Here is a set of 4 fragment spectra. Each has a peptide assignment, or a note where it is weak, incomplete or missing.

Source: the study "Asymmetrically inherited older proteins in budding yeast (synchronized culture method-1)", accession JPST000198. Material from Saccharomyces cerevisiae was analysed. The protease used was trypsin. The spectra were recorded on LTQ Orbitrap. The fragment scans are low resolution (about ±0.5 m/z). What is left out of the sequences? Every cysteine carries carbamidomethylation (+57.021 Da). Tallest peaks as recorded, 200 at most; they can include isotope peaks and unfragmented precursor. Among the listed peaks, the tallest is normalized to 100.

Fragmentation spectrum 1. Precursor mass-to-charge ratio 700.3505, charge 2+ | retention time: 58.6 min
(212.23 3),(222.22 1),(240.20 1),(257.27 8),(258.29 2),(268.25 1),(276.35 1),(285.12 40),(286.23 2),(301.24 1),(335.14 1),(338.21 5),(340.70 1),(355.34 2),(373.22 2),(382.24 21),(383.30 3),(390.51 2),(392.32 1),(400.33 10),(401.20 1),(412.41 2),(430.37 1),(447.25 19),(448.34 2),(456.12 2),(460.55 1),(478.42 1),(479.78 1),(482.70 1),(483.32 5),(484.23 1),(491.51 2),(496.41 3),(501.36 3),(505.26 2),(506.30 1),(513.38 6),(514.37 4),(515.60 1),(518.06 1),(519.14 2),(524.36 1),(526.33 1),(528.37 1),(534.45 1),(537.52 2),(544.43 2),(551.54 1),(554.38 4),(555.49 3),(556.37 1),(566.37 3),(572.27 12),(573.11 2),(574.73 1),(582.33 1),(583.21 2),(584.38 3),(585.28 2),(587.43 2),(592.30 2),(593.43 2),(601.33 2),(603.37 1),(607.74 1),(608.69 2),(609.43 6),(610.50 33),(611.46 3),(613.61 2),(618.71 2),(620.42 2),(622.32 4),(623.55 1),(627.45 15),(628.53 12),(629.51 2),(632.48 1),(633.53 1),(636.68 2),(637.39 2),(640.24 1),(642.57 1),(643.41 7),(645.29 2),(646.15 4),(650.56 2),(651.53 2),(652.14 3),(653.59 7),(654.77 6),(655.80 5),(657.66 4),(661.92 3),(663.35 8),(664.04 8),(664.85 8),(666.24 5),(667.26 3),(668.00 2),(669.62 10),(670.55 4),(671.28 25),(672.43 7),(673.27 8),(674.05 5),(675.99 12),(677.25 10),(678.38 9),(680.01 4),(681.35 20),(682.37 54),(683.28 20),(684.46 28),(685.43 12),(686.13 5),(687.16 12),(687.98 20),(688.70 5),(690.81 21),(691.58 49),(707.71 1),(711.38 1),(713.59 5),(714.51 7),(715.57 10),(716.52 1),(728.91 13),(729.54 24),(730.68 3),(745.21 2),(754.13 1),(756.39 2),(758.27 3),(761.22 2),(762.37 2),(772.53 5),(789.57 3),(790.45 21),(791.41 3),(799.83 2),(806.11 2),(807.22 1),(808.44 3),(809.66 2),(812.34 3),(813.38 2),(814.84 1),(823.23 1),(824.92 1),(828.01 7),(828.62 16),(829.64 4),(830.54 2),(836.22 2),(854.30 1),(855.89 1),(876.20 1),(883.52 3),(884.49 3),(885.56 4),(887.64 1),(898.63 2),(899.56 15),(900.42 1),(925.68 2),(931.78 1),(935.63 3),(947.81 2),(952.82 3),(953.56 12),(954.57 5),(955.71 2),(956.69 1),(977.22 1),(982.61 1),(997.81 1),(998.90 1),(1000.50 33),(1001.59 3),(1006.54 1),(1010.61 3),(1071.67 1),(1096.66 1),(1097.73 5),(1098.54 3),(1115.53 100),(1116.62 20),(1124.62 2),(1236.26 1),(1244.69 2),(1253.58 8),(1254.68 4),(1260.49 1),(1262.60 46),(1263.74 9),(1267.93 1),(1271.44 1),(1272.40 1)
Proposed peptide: HFDTAVLYGNEK[Label:13C(6)]
Probability: 99%
Peaks accounted for:
y(10) 1115.53
precursor-18^2 691.58
y(11) 1262.60
b(2) 285.12
y(9) 1000.50
b(6) 671.28
y(6) 729.54
b(3)-18 382.24
y(10) 13C 1116.62
y(8) 899.56
b(5) 572.27
b(3) 400.33
y(11) 13C 1263.74
b(6) 13C 672.43
y(9) 13C 1001.59
b(3)-18 13C 383.30
y(6) 13C 730.68
y(11)-18 1244.69
b(5) 13C 573.11
y(8) 13C 900.42
b(3) 13C 401.20

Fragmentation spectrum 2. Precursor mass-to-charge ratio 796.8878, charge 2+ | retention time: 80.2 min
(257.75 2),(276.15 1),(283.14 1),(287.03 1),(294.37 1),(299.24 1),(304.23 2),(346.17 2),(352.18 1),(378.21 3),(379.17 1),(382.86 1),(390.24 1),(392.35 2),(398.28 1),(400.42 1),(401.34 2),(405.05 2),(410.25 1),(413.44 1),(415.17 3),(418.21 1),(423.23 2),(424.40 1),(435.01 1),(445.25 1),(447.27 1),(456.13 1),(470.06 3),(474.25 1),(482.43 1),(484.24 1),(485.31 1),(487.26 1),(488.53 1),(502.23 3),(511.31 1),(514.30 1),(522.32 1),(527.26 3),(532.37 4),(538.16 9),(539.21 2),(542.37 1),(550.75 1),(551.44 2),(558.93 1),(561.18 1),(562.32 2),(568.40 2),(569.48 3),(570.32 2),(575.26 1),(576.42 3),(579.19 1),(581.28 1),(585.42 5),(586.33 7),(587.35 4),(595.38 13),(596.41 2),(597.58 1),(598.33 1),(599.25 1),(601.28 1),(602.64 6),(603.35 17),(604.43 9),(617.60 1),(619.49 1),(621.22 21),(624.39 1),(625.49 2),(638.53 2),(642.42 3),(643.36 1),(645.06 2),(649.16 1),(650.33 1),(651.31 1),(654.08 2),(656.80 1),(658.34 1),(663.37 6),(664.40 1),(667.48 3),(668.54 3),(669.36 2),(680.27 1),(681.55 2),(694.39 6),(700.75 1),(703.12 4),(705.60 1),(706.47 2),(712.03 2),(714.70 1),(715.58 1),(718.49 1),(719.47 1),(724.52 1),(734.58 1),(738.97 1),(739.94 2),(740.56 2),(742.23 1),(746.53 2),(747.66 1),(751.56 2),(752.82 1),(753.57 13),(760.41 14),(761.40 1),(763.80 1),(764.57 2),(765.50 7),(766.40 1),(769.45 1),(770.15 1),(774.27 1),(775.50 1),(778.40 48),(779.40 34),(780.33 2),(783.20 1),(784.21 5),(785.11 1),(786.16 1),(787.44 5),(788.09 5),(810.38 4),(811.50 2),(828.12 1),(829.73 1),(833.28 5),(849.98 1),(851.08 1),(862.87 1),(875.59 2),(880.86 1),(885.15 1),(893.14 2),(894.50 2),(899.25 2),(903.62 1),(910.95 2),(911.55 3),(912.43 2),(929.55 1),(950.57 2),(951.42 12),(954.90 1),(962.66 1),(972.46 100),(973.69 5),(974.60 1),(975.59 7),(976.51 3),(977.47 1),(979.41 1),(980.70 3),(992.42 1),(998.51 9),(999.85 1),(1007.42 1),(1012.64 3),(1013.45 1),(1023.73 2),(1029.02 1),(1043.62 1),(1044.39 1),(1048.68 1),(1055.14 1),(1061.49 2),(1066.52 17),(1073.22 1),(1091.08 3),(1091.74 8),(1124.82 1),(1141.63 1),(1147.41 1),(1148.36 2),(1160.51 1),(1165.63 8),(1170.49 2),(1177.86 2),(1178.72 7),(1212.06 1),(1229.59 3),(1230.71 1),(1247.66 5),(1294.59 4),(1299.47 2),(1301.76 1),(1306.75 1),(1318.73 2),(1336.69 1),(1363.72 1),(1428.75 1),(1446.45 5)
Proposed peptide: DGNQSLPDPMSVAQK[Label:13C(6)]
Probability: 40%
Other possibilities: other (confidence 60%)
Peaks accounted for:
y(5) 538.16
y(10) 1091.74
y(11) 1178.72
b(7)-18 694.39
precursor-18^2 788.09
b(13)-18 1294.59
b(8)-17 810.38
b(4) 415.17
b(5) 502.23
y(5) 13C 539.21
b(8)-17 13C 811.50

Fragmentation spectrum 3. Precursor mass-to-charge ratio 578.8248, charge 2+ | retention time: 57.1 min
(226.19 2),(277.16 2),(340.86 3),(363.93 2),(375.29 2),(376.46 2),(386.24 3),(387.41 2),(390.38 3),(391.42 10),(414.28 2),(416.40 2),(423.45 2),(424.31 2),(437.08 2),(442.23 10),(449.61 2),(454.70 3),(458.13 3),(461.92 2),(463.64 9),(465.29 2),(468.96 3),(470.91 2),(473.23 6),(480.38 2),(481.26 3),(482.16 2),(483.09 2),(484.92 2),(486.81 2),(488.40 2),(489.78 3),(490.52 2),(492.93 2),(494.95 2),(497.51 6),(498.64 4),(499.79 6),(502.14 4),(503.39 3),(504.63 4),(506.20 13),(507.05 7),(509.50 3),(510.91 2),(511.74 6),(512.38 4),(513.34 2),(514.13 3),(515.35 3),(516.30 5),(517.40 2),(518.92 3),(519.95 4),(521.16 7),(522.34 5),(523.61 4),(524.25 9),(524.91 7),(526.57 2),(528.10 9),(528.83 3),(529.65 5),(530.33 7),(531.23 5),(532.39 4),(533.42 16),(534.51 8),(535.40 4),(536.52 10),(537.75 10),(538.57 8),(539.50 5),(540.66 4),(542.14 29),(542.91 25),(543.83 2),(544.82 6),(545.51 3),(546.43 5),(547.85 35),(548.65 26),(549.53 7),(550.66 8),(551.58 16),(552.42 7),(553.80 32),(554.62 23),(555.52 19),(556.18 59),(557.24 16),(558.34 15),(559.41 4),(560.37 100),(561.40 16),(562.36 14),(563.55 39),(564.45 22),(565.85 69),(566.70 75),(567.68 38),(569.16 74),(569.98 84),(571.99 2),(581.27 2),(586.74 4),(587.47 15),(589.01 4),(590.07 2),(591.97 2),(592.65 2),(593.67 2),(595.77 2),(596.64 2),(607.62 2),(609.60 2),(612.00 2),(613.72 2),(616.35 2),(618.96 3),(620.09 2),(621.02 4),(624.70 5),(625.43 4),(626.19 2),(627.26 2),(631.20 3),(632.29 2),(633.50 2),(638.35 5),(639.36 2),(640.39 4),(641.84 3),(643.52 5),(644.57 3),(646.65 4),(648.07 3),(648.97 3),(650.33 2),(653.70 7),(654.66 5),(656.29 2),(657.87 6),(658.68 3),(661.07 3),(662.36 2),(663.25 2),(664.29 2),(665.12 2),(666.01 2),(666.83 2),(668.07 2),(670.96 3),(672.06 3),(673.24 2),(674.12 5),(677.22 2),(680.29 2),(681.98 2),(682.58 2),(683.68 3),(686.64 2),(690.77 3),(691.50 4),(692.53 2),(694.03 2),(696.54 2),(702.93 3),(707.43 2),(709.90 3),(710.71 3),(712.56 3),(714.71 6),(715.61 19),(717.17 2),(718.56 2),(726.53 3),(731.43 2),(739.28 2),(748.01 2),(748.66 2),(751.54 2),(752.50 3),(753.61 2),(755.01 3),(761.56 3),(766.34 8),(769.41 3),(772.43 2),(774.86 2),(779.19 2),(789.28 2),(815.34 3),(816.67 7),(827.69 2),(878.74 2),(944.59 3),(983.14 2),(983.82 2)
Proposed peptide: DPQTGAPVPLR[Label:13C(6)]
Probability: 35%
Other possibilities: other (confidence 65%)
Peaks accounted for:
precursor-18^2 569.98
y(7) 715.61
y(5) 587.47
y(3) 391.42
b(4) 442.23
b(8) 766.34
y(9) 944.59

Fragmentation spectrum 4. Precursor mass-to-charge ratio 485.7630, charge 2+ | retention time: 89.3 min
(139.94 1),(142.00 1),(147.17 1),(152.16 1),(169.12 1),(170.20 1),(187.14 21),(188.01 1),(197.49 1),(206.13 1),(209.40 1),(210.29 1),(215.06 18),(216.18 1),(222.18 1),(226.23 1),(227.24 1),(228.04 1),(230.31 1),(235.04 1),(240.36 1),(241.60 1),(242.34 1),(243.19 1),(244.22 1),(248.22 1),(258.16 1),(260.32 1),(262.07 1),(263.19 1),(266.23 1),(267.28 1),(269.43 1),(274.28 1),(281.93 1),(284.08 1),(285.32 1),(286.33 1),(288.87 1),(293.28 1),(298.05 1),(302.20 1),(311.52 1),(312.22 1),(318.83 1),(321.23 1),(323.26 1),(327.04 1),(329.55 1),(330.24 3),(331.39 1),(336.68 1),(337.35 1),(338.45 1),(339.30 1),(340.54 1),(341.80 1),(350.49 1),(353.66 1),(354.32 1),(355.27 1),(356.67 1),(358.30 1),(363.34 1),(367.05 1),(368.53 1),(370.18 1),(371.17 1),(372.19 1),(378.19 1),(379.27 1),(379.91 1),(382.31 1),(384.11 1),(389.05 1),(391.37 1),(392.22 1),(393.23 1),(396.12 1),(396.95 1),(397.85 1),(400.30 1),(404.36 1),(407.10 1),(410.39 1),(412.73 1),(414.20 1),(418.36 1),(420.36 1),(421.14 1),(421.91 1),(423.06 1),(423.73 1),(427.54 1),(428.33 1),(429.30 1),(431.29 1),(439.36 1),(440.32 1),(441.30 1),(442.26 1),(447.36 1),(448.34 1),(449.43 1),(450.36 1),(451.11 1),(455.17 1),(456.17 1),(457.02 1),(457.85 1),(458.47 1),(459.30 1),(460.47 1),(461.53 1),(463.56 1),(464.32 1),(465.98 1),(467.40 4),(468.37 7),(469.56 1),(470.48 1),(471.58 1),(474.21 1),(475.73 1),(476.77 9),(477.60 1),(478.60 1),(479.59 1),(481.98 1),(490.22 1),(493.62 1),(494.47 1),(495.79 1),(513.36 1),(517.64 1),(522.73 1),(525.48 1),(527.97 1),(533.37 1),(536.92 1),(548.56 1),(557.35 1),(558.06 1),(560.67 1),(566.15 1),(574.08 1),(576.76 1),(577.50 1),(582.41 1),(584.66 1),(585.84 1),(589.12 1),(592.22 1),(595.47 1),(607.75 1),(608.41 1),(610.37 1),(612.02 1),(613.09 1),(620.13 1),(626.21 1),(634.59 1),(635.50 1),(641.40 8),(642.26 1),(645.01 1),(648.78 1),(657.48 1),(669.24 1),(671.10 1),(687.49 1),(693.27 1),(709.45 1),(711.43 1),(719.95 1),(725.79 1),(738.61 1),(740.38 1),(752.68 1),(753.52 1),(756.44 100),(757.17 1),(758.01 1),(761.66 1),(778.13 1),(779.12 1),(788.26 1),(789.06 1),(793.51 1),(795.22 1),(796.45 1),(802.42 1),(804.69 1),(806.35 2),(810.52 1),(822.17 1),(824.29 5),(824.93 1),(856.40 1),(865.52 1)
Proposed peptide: DVDFDLIK[Label:13C(6)]
Probability: 75%
Other possibilities: other (confidence 25%)
Peaks accounted for:
y(6) 756.44
a(2) 187.14
b(2) 215.06
precursor-18^2 476.77
y(5) 641.40
b(3) 330.24
y(5) 13C 642.26